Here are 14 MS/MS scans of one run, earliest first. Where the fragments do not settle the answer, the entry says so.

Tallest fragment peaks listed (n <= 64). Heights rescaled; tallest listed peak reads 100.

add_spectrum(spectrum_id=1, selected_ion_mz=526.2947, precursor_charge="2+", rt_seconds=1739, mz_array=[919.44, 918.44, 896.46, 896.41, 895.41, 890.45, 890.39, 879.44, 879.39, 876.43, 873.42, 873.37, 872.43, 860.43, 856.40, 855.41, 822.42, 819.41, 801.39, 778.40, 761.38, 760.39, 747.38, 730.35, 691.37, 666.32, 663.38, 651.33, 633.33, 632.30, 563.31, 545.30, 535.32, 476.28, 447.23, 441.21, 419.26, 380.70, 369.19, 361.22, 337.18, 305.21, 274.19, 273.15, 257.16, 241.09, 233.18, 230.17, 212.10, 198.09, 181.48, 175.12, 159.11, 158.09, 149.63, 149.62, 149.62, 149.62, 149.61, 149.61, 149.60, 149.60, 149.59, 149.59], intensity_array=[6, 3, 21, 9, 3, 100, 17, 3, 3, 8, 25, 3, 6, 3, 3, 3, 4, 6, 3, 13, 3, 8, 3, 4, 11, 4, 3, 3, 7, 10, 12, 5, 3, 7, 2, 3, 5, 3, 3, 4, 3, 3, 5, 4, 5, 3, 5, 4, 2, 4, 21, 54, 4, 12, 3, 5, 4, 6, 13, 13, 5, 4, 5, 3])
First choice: [TMTpro]-NGSQSVR
Confidence: very high
Monoisotopic mass: 1050.5743 Da; Observed mass: 1050.575 Da; Residues the ladder does not order: none
Fragment ions: 158.09: y1-NH3; 175.12: y1; 257.16: y2-NH3; 274.19: y2; 305.21: whole tag; 361.22: y3; 419.26: b1; 476.28: b2; 535.32: a3; 545.30: b3-H2O; 563.31: b3; 633.33: y6; 663.38: a4; 691.37: b4; 760.39: b5-H2O; 761.38: b5-NH3; 778.40: b5

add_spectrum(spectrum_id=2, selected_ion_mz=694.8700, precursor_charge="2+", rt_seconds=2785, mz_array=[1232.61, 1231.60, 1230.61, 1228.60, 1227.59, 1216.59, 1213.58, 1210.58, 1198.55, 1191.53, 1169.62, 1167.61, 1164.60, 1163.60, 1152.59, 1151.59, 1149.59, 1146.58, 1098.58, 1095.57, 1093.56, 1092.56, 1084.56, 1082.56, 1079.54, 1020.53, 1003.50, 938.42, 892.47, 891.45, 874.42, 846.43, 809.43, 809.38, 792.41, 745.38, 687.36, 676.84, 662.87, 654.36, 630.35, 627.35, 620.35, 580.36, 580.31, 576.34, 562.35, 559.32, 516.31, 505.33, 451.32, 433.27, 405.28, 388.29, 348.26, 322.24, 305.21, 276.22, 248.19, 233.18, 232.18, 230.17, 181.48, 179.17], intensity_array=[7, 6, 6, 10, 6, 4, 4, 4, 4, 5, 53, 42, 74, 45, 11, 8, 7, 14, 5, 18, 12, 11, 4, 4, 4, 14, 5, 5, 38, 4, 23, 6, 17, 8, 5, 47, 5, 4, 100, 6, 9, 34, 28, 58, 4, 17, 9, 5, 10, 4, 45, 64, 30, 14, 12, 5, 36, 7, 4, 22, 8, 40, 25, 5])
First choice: [TMTpro]-AGDTC[Carbamidomethyl]EK[TMTpro]
Confidence: low
Observed mass: 1387.725 Da
Fragment ions: 305.21: whole tag; 348.26: a1; 405.28: a2; 433.27: b2; 451.32: y1; 562.35: y2-H2O; 580.36: y2; 809.38: b5; 938.42: b6

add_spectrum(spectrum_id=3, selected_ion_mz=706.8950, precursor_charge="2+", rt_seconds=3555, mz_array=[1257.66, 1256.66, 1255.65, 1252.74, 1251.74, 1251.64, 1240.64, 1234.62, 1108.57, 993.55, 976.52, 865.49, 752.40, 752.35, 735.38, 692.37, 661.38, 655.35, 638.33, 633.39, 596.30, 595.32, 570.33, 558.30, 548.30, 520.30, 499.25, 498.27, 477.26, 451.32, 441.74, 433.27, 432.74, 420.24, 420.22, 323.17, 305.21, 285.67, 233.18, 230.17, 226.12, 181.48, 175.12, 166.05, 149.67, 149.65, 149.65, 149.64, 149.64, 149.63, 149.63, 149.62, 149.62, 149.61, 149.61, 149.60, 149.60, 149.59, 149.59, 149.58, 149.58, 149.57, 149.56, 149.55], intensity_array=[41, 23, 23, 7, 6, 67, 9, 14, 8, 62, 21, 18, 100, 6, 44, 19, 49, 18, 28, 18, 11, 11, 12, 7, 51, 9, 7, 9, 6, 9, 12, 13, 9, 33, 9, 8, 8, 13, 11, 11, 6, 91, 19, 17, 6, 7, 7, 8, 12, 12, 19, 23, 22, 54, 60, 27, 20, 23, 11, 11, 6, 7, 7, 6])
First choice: [TMTpro]-DQLPPPQTGR
Confidence: very high
Monoisotopic mass: 1411.7744 Da; Organism: Mus musculus; Observed mass: 1411.775 Da; Residues the ladder does not order: P6-G9
Fragment ions: 175.12: y1; 305.21: whole tag; 323.17: internal PPQ; 420.22: internal PPPQ; 420.24: b1; 520.30: a2; 548.30: b2; 558.30: y5; 633.39: a3; 638.33: y6-NH3; 655.35: y6; 661.38: b3; 735.38: y7-NH3; 752.40: y7; 865.49: y8; 976.52: y9-NH3; 993.55: y9

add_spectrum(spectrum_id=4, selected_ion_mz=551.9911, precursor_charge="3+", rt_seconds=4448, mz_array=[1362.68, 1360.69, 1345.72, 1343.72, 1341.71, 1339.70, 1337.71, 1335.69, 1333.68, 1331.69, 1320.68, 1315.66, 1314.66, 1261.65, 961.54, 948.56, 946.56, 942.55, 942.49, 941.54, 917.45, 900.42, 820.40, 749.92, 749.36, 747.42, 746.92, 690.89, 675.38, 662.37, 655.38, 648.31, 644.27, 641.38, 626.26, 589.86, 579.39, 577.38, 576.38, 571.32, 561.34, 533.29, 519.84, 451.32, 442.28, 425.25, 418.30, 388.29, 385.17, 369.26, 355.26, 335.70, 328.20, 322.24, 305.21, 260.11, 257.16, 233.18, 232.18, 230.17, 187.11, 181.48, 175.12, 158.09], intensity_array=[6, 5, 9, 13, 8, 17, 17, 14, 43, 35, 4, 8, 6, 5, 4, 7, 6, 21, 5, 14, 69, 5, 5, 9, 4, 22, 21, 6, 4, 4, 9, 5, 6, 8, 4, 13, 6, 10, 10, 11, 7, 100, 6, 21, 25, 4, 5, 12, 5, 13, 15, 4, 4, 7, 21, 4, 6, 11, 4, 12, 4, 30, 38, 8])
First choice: [TMTpro]-K[TMTpro]PATDGMAVR
Confidence: very high
Monoisotopic mass: 1652.9529 Da; Observed mass: 1652.951 Da; Residues the ladder does not order: none
Fragment ions: 158.09: y1-NH3; 175.12: y1; 257.16: y2-NH3; 260.11: internal GMA; 305.21: whole tag; 328.20: y3-NH3; 369.26: b1^2; 385.17: internal PATD; 533.29: y5; 561.34: b5^2; 589.86: b6^2; 648.31: y6; 655.38: b7^2; 690.89: b8^2; 749.36: y7; 820.40: y8; 900.42: y9-NH3; 917.45: y9

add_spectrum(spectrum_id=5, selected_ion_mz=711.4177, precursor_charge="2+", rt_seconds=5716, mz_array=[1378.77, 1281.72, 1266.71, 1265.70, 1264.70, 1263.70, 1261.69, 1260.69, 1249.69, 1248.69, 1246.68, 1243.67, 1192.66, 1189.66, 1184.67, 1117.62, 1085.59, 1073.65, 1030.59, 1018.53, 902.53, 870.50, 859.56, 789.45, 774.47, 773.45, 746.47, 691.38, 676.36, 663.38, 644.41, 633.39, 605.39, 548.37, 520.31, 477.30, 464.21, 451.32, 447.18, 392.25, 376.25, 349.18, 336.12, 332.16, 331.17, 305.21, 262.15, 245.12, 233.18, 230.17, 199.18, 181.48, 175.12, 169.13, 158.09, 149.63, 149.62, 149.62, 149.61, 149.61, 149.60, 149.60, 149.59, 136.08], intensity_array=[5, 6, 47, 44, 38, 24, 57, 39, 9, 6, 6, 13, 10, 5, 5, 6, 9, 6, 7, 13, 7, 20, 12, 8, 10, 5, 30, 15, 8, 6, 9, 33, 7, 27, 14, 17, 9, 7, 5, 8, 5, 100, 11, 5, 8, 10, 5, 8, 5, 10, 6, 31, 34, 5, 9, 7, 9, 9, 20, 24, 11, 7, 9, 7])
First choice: [TMTpro]-SQLLLVDSSR
Confidence: very high
Monoisotopic mass: 1420.8210 Da; Organism: Mus musculus; Observed mass: 1420.821 Da; Residues the ladder does not order: none
Fragment ions: 158.09: y1-NH3; 175.12: y1; 245.12: y2-NH3; 262.15: y2; 305.21: whole tag; 331.17: y3-H2O; 332.16: y3-NH3; 349.18: y3; 392.25: b1; 447.18: y4-NH3; 464.21: y4; 520.31: b2; 605.39: a3; 633.39: b3; 676.36: y6; 746.47: b4; 789.45: y7; 859.56: b5; 902.53: y8; 1030.59: y9; 1073.65: b7

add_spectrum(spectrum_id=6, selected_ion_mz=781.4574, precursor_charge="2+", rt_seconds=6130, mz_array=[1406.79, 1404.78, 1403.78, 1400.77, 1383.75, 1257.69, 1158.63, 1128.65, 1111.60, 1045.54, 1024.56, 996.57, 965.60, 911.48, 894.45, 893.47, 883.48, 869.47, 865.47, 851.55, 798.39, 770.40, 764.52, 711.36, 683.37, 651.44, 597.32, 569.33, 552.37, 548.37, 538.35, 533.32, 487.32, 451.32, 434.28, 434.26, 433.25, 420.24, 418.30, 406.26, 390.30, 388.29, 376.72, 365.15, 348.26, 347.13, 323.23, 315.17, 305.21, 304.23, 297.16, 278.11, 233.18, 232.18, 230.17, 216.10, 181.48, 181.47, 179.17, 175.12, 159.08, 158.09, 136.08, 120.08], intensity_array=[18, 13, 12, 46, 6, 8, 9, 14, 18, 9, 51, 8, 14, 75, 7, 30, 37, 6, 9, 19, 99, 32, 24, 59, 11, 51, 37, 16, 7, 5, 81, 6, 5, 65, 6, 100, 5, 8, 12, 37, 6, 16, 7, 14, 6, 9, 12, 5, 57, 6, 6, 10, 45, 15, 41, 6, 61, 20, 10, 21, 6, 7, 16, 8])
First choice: [TMTpro]-EYNSLLSK[TMTpro]
Confidence: very high
Monoisotopic mass: 1560.9009 Da; Organism: Mus musculus; Observed mass: 1560.900 Da; Residues the ladder does not order: none
Fragment ions: 136.08: imm. Y; 278.11: internal YN; 297.16: internal NSL-H2O; 305.21: whole tag; 315.17: internal NSL; 347.13: internal YNS-H2O; 365.15: internal YNS; 406.26: a1; 434.26: b1; 451.32: y1; 538.35: y2; 569.33: a2; 597.32: b2; 651.44: y3; 683.37: a3; 711.36: b3; 764.52: y4; 770.40: a4; 798.39: b4; 851.55: y5; 883.48: a5; 893.47: b5-H2O; 894.45: b5-NH3; 911.48: b5; 965.60: y6; 996.57: a6; 1024.56: b6; 1111.60: b7; 1128.65: y7

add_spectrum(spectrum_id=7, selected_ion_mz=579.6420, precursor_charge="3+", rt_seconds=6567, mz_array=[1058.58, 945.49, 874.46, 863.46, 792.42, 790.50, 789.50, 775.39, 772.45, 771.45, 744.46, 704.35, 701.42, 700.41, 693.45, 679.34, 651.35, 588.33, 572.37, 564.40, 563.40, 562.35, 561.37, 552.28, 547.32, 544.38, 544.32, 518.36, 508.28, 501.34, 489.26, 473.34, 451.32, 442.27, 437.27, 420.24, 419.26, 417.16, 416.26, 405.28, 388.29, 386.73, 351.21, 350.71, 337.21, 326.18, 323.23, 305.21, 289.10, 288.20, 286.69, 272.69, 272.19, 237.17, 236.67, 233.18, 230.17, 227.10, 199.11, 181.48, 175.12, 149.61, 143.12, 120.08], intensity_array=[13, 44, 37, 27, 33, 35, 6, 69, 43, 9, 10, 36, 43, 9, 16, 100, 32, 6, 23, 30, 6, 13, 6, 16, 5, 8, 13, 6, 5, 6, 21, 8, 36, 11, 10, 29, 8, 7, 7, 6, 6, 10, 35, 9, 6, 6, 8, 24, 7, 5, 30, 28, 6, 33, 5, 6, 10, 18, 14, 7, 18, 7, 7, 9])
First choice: [TMTpro]-DC[Carbamidomethyl]VLAVAC[Carbamidomethyl]QQLR
Confidence: very high
Monoisotopic mass: 1735.9034 Da; Observed mass: 1735.904 Da; Residues the ladder does not order: C2-V3
Fragment ions: 175.12: y1; 288.20: y2; 289.10: internal C[Carbamidomethyl]Q; 305.21: whole tag; 416.26: y3; 417.16: internal C[Carbamidomethyl]QQ; 420.24: b1; 544.32: y4; 552.28: a2; 651.35: a3; 679.34: b3; 704.35: y5; 775.39: y6; 792.42: b4; 863.46: b5; 874.46: y7; 945.49: y8; 1058.58: y9

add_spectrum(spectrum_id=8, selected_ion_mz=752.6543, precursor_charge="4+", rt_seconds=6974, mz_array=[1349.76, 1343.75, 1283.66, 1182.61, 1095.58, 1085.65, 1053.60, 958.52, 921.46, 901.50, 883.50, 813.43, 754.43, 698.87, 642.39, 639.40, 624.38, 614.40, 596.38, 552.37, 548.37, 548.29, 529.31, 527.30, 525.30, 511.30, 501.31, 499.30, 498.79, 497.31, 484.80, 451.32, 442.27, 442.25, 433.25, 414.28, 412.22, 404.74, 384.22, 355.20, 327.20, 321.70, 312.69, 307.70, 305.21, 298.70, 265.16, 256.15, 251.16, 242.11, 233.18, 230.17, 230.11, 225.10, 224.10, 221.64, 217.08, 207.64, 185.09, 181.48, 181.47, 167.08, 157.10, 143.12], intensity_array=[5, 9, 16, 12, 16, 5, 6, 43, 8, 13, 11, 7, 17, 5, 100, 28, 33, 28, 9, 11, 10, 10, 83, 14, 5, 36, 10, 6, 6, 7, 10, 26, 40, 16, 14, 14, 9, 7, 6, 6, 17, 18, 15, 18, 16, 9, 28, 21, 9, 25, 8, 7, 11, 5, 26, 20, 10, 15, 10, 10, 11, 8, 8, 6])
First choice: [TMTpro]-HSLPSGLGLSETQITSHGFDSTK[TMTpro]
Confidence: very high
Monoisotopic mass: 3006.5908 Da; Organism: Mus musculus; Observed mass: 3006.588 Da; Residues the ladder does not order: P4-G6, S10-E11, T12-Q13
Fragment ions: 157.10: internal PS-CO; 167.08: internal PS-H2O; 185.09: internal PS; 217.08: internal SE; 221.64: b1^2; 224.10: internal PSG-H2O; 225.10: internal SH; 230.11: internal TQ; 242.11: internal PSG; 256.15: b2-H2O^2; 265.16: b2^2; 305.21: whole tag; 312.69: b3-H2O^2; 321.70: b3^2; 355.20: internal LPSG; 404.74: b5-H2O^2; 412.22: internal PSGLG; 414.28: a1; 433.25: b6-H2O^2; 442.25: b6^2; 442.27: b1; 451.32: y1; 498.79: b7^2; 499.30: b7^2 isotope; 501.31: a2; 511.30: b2-H2O; 525.30: internal PSGLGL; 527.30: b8^2; 529.31: b2; 548.29: y7^2; 552.37: y2; 614.40: a3; 624.38: b3-H2O; 639.40: y3; 642.39: b3; 698.87: y10^2; 754.43: y4; 813.43: y12^2; 883.50: b6; 901.50: y5; 921.46: y14^2; 958.52: y6; 1053.60: b8; 1095.58: y7; 1182.61: y8; 1283.66: y9

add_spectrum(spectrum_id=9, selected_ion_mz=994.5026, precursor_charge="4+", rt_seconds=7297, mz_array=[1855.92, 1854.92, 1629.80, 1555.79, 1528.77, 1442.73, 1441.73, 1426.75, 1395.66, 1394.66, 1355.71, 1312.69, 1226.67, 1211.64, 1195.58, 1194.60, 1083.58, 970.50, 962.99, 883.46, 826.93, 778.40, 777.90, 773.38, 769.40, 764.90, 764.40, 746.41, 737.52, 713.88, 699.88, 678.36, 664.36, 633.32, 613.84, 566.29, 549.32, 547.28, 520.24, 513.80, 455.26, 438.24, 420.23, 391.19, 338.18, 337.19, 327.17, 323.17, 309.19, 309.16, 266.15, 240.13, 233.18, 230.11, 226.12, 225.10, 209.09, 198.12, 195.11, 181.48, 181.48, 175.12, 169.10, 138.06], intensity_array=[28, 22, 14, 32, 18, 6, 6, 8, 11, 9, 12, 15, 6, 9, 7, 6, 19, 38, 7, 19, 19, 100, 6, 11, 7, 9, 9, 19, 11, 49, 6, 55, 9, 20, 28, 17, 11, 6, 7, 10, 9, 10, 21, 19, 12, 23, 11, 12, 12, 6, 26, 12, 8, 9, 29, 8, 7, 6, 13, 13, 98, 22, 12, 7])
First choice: [TMTpro]-K[TMTpro]C[Carbamidomethyl]EAEEAEPPAATQPQTSETQISHLLESER
Confidence: very high
Monoisotopic mass: 3973.9824 Da; Organism: Mus musculus; Observed mass: 3973.981 Da; Residues the ladder does not order: C2-E3, P10-Q14, P15-Q16, S28-E29
Fragment ions: 169.10: internal PA; 175.12: y1; 195.11: internal PP; 198.12: internal QP-CO; 225.10: internal SH; 226.12: internal QP; 230.11: internal TQ; 240.13: internal PAA; 266.15: internal PPA; 309.16: internal TQP-H2O; 327.17: internal TQP; 337.19: internal PPAA; 338.18: internal ISH; 391.19: y3; 438.24: y11^3; 513.80: b3^2; 520.24: y4; 549.32: b4^2; 566.29: internal PPAATQ; 613.84: b5^2; 633.32: y5; 678.36: b6^2; 713.88: b7^2; 737.52: b1; 746.41: y6; 769.40: b8-H2O^2; 778.40: b8^2; 826.93: b9^2; 883.46: y7; 970.50: y8; 1083.58: y9; 1194.60: y10-NH3; 1211.64: y10; 1226.67: b5; 1312.69: y11; 1355.71: b6; 1426.75: b7; 1441.73: y12; 1442.73: y12 isotope; 1528.77: y13; 1555.79: b8; 1629.80: y14; 1854.92: y16; 1855.92: y16 isotope

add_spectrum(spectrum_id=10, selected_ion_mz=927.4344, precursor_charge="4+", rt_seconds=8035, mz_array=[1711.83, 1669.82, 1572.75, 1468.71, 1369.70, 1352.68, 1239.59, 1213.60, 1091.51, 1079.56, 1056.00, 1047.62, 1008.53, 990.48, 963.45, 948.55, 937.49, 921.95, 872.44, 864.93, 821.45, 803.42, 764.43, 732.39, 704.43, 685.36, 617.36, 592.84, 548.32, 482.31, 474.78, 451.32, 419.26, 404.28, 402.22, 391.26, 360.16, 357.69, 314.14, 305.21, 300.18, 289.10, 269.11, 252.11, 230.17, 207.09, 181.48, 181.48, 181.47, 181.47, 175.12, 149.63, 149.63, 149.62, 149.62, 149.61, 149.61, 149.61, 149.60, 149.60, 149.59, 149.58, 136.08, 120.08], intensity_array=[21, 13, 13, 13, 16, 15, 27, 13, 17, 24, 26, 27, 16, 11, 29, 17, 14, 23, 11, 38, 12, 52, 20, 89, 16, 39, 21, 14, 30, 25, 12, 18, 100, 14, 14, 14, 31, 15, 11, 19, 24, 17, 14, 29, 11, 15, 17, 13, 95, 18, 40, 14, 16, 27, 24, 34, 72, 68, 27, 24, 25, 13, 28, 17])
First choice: [TMTpro]-NPTDAC[Carbamidomethyl]QLNYDMHNPFDIC[Carbamidomethyl]AASYRPIYR
Confidence: very high
Monoisotopic mass: 3705.7087 Da; Organism: Mus musculus; Observed mass: 3705.708 Da; Residues the ladder does not order: P2-T3, L8-D11, P15-D17, I18-Y23, P25-Y27
Fragment ions: 120.08: imm. F; 136.08: imm. Y; 175.12: y1; 252.11: internal HN; 269.11: internal MH; 289.10: internal C[Carbamidomethyl]Q; 305.21: whole tag; 314.14: internal PTD; 360.16: internal PFD; 391.26: a1; 419.26: b1; 548.32: y4; 617.36: b3; 685.36: y11^2; 704.43: y5; 732.39: b4; 803.42: b5; 864.93: y14^2; 921.95: y15^2; 937.49: y7-NH3; 963.45: b6; 990.48: y16^2; 1008.53: y8-NH3; 1056.00: y17^2; 1079.56: y9-NH3; 1091.51: b7; 1239.59: y10-NH3; 1352.68: y11-NH3; 1369.70: y11; 1711.83: y14-NH3

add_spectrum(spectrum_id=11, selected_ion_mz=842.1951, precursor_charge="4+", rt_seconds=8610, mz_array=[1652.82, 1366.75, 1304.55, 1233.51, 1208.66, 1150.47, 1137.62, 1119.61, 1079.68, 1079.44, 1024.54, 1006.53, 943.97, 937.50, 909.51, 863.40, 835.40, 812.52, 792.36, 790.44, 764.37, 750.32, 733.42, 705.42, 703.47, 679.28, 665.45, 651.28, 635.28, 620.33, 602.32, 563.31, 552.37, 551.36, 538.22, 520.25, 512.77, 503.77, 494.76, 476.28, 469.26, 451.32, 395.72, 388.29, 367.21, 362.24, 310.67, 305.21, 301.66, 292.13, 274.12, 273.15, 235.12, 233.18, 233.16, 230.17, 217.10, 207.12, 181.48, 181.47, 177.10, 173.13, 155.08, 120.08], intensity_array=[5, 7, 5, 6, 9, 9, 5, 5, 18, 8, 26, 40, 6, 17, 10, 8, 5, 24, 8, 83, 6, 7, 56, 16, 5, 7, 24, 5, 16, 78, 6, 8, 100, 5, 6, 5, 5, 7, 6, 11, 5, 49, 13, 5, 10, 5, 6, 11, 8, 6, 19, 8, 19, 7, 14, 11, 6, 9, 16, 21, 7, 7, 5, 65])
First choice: [TMTpro]-GNSGLGFSIAGGTDNPHIGDDPGIFITK[TMTpro]
Confidence: very high
Monoisotopic mass: 3364.7549 Da; Observed mass: 3364.751 Da; Residues the ladder does not order: G11-N15, P16-H17, G19-D21, P22-I24
Fragment ions: 120.08: imm. F; 155.08: internal PG; 207.12: internal PH-CO; 235.12: internal PH; 274.12: internal GFS-H2O; 292.13: internal GFS; 305.21: whole tag; 362.24: b1; 451.32: y1; 476.28: b2; 520.25: internal PHIGD; 552.37: y2; 563.31: b3; 602.32: b4-H2O; 620.33: b4; 635.28: internal PHIGDD; 665.45: y3; 705.42: a5; 733.42: b5; 790.44: b6; 812.52: y4; 909.51: a7; 937.50: b7; 943.97: b17^2; 1006.53: b8-H2O; 1024.54: b8; 1079.68: y7; 1119.61: b9-H2O; 1137.62: b9; 1208.66: b10; 1366.75: y10; 1652.82: b15

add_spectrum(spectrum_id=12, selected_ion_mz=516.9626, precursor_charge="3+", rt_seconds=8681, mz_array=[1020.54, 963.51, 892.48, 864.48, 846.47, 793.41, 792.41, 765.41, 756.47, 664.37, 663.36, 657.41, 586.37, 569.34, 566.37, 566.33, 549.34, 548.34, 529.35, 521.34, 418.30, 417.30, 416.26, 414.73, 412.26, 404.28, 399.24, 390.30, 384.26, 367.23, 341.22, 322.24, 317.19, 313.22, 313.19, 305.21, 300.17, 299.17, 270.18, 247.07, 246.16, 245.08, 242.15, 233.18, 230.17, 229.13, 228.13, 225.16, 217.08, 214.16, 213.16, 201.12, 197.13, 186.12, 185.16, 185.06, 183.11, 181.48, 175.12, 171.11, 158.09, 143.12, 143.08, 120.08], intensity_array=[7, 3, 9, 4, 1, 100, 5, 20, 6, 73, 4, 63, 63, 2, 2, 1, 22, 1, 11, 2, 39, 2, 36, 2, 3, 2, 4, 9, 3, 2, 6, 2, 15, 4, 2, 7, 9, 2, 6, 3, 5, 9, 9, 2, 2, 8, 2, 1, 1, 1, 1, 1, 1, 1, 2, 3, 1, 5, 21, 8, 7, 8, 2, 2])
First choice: [TMTpro]-LMDEVAGIVAAR
Confidence: very high
Monoisotopic mass: 1547.8666 Da; Observed mass: 1547.866 Da; Residues the ladder does not order: none
Fragment ions: 143.08: internal AA; 143.12: internal VA-CO; 158.09: y1-NH3; 171.11: internal VA; 175.12: y1; 185.16: internal IV-CO; 213.16: internal IV; 217.08: internal DE-CO; 228.13: internal VAG; 229.13: y2-NH3; 242.15: internal AGI; 245.08: internal DE; 246.16: y2; 247.07: internal MD; 270.18: internal GIV; 300.17: y3-NH3; 305.21: whole tag; 317.19: y3; 341.22: internal VAGI; 390.30: a1; 399.24: y4-NH3; 416.26: y4; 418.30: b1; 521.34: a2; 529.35: y5; 549.34: b2; 569.34: y6-NH3; 586.37: y6; 657.41: y7; 664.37: b3; 756.47: y8; 765.41: a4; 793.41: b4; 864.48: a5; 892.48: b5; 963.51: b6; 1020.54: b7

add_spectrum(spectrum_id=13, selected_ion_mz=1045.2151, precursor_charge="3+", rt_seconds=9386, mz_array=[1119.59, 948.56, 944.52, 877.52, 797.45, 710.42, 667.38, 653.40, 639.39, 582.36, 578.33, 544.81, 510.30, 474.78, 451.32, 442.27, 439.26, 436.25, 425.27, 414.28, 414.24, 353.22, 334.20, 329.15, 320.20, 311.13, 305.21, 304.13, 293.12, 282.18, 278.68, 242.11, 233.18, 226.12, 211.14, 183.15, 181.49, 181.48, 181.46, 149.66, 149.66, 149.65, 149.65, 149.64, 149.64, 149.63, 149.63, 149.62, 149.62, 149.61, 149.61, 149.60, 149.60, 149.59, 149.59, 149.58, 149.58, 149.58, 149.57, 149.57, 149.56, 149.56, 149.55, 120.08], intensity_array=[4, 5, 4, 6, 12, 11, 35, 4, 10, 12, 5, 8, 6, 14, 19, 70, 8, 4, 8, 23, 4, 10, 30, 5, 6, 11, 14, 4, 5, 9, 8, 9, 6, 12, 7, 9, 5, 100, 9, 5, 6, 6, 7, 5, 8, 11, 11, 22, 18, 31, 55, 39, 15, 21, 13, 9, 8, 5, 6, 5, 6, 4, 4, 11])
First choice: [TMTpro]-HPQPLAASFSSPGSSLFSSFSGAMK[TMTpro]
Confidence: high
Monoisotopic mass: 3132.6200 Da; Organism: Mus musculus; Observed mass: 3132.623 Da; Residues the ladder does not order: P2-Q3, P4-L5, S8-S19
Fragment ions: 120.08: imm. F; 242.11: internal SPG; 282.18: internal PLA; 305.21: whole tag; 329.15: internal SSPG; 334.20: b3^2; 353.22: internal PLAA; 414.28: a1; 436.25: internal PQPL; 439.26: b5^2; 442.27: b1; 451.32: y1; 474.78: b6^2; 510.30: b7^2; 544.81: b8-H2O^2; 578.33: internal PQPLAA; 582.36: y2; 639.39: a3; 653.40: y3; 667.38: b3; 710.42: y4; 797.45: y5; 877.52: b5; 944.52: y6; 948.56: b6

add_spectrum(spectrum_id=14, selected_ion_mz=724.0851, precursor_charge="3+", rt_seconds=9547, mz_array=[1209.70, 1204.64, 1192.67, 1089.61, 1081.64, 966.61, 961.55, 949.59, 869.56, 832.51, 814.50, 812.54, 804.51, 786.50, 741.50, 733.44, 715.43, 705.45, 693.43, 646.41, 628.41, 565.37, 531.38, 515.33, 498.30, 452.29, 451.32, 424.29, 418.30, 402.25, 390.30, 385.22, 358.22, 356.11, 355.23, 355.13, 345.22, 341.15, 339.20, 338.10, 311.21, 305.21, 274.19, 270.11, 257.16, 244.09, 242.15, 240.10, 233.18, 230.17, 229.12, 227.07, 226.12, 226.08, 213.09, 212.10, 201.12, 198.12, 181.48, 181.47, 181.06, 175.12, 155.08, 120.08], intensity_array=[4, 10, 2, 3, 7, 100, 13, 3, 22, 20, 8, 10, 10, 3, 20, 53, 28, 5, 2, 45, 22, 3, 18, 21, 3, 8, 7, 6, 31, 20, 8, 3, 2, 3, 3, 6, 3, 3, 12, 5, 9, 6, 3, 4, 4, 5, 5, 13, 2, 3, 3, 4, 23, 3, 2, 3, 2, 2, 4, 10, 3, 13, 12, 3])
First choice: [TMTpro]-LLDSVEQDPGALLLGAVR
Confidence: very high
Monoisotopic mass: 2169.2330 Da; Organism: Mus musculus; Observed mass: 2169.233 Da; Residues the ladder does not order: none
Fragment ions: 155.08: internal PG; 175.12: y1; 201.12: internal LD-CO; 213.09: internal DP; 226.12: internal PGA; 229.12: internal LD; 242.15: internal GAL; 244.09: internal QD; 257.16: y2-NH3; 270.11: internal DPG; 274.19: y2; 305.21: whole tag; 339.20: internal PGAL; 341.15: internal QDP; 345.22: y3; 355.23: internal GALL; 385.22: y4-NH3; 390.30: a1; 402.25: y4; 418.30: b1; 452.29: internal PGALL; 498.30: y5-NH3; 515.33: y5; 531.38: b2; 565.37: internal PGALLL; 628.41: y6; 646.41: b3; 705.45: a4; 715.43: b4-H2O; 733.44: b4; 741.50: y7; 804.51: a5; 812.54: y8; 814.50: b5-H2O; 832.51: b5; 869.56: y9; 949.59: y10-NH3; 961.55: b6; 966.61: y10; 1081.64: y11; 1089.61: b7; 1192.67: y12-NH3; 1204.64: b8; 1209.70: y12

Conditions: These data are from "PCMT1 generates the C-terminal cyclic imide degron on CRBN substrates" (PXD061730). The study's record names Homo sapiens and Mus musculus. Sample conditions: run type: fraction series; material: hippocampus; tmt channels: wild type and Crbn knockout mice (4 each); fraction: 14. For digestion, trypsin was used. MS/MS on Orbitrap Eclipse, fragmentation by HCD.